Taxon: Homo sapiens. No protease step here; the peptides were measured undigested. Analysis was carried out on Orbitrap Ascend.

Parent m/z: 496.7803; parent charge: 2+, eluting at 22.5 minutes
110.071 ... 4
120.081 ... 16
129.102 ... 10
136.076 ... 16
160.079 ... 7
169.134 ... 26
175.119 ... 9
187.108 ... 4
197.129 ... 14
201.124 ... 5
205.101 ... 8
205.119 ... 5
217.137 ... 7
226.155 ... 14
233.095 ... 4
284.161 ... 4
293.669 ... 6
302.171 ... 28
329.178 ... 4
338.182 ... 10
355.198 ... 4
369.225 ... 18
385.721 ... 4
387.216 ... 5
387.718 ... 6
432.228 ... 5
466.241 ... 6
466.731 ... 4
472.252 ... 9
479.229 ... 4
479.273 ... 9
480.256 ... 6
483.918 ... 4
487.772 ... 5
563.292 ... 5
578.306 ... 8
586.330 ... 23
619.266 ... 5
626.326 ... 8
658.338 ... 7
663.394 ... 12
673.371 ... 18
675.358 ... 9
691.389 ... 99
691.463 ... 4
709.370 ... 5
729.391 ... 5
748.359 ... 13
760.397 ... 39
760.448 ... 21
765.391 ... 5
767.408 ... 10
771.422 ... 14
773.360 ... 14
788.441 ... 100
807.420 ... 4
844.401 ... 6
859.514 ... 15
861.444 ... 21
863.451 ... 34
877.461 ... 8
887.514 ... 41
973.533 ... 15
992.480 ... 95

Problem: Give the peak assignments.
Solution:
* 110.071 = immonium H
* 187.108 = y_2-18
* 205.119 = y_2
* 226.155 = b_2
* 284.161 = y_3-18
* 302.171 = y_3
* 385.721 = b_7-18(2+)
* 466.241 = internal-HSQI
* 487.772 = precursor-18(2+)
* 563.292 = internal-PHSQI
* 578.306 = b_5
* 663.394 = a_6
* 691.389 = b_6
* 760.448 = a_7
* 767.408 = y_7
* 771.422 = b_7-17
* 788.441 = b_7
* 859.514 = a_8
* 887.514 = b_8

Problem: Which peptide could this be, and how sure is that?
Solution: KPHSQIPVS, very strong

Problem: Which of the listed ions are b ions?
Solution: b2, b5, b6, b7 and b8.

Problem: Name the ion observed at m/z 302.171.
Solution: The ion y_3 gives the peak at m/z 302.171; it corresponds to the last 3 residues (PVS), charge 1+.

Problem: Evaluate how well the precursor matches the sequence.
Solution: Using the theoretical m/z of 496.7798, one obtains an error of +1.0 ppm.